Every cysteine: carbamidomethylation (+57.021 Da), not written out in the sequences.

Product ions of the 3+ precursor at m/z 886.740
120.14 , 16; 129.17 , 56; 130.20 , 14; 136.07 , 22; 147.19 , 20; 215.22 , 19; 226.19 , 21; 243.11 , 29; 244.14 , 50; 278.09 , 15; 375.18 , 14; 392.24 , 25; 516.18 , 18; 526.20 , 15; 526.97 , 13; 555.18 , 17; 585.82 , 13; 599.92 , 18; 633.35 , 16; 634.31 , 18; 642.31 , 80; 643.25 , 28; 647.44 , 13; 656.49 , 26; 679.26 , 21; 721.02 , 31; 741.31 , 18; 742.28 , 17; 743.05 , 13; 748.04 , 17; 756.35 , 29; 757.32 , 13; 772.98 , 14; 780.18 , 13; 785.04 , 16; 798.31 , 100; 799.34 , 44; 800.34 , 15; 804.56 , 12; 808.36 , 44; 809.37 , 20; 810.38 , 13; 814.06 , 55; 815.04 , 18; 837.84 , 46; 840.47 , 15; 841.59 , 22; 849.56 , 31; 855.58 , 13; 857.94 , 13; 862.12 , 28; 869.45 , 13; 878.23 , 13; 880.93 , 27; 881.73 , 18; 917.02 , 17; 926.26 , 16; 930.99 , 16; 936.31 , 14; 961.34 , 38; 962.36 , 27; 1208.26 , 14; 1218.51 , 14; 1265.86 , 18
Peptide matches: {"KDSGQYEKDFLEADAYGVSYNMK": "99%"}
Modified residues: none; Precursor neutral mass: 2657.198 Da
Peak assignments: 147.19: y1, 278.09: y2, 392.24: y3, 555.18: y4, 642.31: y5, 741.31: y6, 798.31: y7, 961.34: y8, 1218.51: y11, 804.56: y14²⁺, 862.12: y15²⁺, 926.26: y16²⁺, 1208.26: y21²⁺, 1265.86: y22²⁺, 244.14: b2, 516.18: b5, 679.26: b6, 808.36: b7, 936.31: b8, 526.20: b9²⁺, 599.92: b10²⁺, 656.49: b11²⁺, 721.02: b12²⁺, 756.35: b13²⁺, 814.06: b14²⁺, 849.56: b15²⁺, 930.99: b16²⁺, 129.17: y1-H2O, 375.18: y3-NH3, 226.19: b2-H2O, 647.44: b11-H2O²⁺, 840.47: b15-H2O²⁺, 880.93: p-H2O³⁺, 120.14: immonium F, 136.07: immonium Y, 643.25: y5 isotope, 799.34: y7 isotope, 809.37: b7 isotope, 962.36: y8 isotope

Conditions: Peptides were generated by digestion with trypsin. Ions fragmented via HCD. Low-resolution MS/MS; allow 0.5 m/z on fragment masses.